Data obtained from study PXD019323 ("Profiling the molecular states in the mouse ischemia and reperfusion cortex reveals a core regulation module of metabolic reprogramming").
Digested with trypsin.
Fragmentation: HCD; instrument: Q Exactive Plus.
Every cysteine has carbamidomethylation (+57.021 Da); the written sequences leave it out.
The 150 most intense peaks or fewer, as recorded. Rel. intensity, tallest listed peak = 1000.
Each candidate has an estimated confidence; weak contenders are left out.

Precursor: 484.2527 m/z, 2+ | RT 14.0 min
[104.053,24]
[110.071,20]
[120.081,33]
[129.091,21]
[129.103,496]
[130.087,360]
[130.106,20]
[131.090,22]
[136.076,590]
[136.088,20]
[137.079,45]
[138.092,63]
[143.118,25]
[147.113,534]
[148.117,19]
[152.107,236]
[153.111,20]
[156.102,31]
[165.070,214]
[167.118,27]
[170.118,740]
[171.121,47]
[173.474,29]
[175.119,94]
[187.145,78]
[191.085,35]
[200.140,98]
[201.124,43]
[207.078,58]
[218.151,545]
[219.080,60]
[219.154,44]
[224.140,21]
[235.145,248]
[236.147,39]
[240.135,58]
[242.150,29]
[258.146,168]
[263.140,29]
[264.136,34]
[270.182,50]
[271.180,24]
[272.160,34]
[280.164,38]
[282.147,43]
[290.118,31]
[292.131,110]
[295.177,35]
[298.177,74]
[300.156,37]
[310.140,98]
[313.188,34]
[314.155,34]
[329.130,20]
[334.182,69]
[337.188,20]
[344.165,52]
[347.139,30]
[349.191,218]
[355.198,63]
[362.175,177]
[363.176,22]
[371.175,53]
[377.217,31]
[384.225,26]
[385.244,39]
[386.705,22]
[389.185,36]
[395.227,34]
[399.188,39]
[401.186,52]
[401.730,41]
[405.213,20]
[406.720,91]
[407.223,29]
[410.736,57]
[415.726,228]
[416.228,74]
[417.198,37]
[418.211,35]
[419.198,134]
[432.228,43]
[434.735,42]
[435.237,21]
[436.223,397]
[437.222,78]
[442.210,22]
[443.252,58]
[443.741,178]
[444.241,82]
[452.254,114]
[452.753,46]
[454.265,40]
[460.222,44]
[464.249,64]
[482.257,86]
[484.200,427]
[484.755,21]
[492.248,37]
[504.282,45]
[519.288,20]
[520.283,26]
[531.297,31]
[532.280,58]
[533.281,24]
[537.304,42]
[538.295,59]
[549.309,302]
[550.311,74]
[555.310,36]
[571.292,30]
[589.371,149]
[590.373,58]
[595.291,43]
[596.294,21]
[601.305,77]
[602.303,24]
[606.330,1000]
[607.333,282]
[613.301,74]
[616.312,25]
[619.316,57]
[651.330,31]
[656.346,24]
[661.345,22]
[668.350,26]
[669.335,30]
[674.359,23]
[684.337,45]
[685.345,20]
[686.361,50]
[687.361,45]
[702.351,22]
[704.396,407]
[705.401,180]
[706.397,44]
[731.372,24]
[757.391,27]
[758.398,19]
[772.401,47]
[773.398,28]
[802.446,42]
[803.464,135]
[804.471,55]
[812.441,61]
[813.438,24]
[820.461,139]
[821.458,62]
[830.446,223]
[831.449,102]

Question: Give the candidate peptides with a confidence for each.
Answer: M[Oxidation]K[hydroxyisobutyryl]GLSMAK [fairly confident]

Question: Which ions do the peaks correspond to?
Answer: 104.053 (imm M), 129.103 (y1-18), 130.087 (y1-17), 130.106 (y1-18 M+1), 131.090 (y1-17 M+1), 147.113 (y1), 148.117 (y1 M+1), 200.140 (y2-18), 201.124 (y2-17), 218.151 (y2), 219.154 (y2 M+1), 240.135 (int. GLS-18), 258.146 (int. GLS), 290.118 (int. SMA), 298.177 (b2-64), 334.182 (a2), 344.165 (b2-18), 349.191 (y3), 355.198 (b3-64), 362.175 (b2), 363.176 (b2 M+1), 385.244 (int. K[hydroxyisobutyryl]GL), 389.185 (int. GLSM), 401.186 (b3-18), 401.730 (y7-18^2), 410.736 (y7^2), 418.211 (y4-18), 419.198 (b3), 436.223 (y4), 437.222 (y4 M+1), 452.254 (prec-64^2), 452.753 (prec-64^2 M+1), 531.297 (y5-18), 532.280 (b4), 533.281 (b4 M+1), 549.309 (y5), 550.311 (y5 M+1), 601.305 (b5-18), 602.303 (b5-18 M+1), 606.330 (y6), 607.333 (y6 M+1), 619.316 (b5), 757.391 (b7-64), 758.398 (b7-64 M+1), 802.446 (y7-18), 820.461 (y7), 821.458 (y7 M+1)

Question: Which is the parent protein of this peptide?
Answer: Beta-synuclein (Sncb, Q91ZZ3), residues 5 to 12.